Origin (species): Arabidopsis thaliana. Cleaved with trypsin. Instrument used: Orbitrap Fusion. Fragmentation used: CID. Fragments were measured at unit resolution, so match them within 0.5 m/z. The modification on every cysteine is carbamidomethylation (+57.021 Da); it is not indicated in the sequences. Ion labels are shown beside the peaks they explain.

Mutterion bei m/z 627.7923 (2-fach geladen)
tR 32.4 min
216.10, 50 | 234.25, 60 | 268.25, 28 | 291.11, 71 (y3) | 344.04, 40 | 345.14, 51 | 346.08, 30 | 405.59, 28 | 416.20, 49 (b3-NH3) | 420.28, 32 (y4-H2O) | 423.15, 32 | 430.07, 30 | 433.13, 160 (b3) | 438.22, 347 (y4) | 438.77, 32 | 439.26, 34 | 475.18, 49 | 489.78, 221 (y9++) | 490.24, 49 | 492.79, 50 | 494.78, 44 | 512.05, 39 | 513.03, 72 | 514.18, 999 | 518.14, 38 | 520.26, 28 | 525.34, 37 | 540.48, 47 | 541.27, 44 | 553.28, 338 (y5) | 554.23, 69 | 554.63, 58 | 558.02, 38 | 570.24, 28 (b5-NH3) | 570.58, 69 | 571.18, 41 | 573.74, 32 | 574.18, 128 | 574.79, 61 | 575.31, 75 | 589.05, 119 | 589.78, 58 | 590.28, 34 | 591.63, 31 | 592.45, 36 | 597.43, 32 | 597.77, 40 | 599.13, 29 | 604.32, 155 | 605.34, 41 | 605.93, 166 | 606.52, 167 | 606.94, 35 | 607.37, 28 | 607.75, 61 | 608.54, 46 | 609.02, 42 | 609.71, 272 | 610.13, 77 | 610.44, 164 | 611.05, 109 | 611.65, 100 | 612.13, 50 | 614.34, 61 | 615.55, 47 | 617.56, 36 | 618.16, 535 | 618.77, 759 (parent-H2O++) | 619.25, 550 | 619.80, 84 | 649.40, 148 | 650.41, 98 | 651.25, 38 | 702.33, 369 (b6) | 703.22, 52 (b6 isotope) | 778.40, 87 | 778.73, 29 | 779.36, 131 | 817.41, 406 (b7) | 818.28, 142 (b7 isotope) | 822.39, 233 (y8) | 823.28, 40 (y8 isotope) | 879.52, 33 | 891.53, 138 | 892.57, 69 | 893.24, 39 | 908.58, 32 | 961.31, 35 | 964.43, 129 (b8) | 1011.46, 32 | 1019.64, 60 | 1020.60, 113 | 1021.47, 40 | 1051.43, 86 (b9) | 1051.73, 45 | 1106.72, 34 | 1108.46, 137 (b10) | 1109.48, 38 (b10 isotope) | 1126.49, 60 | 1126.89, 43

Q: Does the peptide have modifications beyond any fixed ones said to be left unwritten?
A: No, none to report.

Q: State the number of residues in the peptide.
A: Residue count: 11.

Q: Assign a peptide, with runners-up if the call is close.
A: FERPGDDFSGK
Certainty: 0.99

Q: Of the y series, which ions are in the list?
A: y3, y4, y5, y8 and y9.

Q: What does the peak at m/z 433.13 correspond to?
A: At m/z 433.13 the ion is b3, which denotes the first 3 residues (FER), charge 1+.